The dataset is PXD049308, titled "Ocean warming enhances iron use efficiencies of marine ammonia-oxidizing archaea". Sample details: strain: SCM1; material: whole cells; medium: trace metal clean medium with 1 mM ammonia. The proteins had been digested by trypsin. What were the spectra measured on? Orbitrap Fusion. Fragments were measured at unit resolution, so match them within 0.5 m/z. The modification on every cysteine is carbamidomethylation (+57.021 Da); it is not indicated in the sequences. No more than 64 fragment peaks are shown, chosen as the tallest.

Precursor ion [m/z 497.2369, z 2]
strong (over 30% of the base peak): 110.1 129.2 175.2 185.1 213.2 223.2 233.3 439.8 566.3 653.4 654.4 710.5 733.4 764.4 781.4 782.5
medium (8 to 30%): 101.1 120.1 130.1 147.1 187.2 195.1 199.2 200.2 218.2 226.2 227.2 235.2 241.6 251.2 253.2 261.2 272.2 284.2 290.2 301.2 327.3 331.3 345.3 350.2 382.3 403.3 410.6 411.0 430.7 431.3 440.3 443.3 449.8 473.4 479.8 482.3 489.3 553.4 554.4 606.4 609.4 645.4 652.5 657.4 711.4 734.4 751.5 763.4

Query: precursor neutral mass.
Evaluating 2 × (m/z − 1.00728) gives 992.459 Da.

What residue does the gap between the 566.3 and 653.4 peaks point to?
A residue mass of 87.0, that of serine (S), matches the observed gap of 87.1.

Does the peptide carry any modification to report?
No modifications to list.

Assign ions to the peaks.
mz,ion
175.2,y1 +R
290.2,y2 +D
403.3,y3 +I
566.3,y4 +Y
653.4,y5 +S
327.3,y5^2
781.4,y6 +Q
439.8,y7^2 +P
213.2,b2 +DP
763.4,y6-H2O
195.1,b2-H2O
185.1,a2
654.4,y5 M+1
782.5,y6 M+1

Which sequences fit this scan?
1. DPQSYIDR - 99%

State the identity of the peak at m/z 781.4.
What appears at m/z 781.4 is y6, namely the last 6 residues (QSYIDR), charge 1+.

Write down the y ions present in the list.
y1, y2, y3, y4, y5, y6 and y7.